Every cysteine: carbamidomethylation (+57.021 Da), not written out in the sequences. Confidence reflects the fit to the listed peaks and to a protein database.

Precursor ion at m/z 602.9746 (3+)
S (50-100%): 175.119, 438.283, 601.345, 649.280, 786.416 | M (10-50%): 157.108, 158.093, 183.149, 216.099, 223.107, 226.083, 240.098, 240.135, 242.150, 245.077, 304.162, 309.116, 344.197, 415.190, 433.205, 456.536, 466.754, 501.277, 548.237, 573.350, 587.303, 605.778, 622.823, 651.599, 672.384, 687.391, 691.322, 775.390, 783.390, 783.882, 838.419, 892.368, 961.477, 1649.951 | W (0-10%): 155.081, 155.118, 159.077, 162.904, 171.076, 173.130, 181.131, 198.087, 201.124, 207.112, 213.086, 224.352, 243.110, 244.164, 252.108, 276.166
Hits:
#1 LQSAYAGDKADDIQRR [probable, 90%]
PTMs: none; Precursor error: -0.0 ppm; Matched intensity: 28%; Cleavages seen: 6 of 15; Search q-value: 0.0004; Precursor neutral mass: 1805.902 Da; Residues whose order the peaks leave open: L1-Q2, S3-Y5, G7-D8, K9-D11, D12-R15
Fragment matches: 157.11 y1-H2O, 158.09 y1-NH3, 175.12 y1, 242.15 b2, 344.20 y5++, 501.28 y8++, 587.30 y10++, 622.82 y11++, 687.39 y5, 783.39 y14++, 838.42 y15-H2O++

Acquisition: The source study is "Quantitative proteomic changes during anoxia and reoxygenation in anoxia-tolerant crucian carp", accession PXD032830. The proteins underwent trypsin digestion. The instrument was Q Exactive.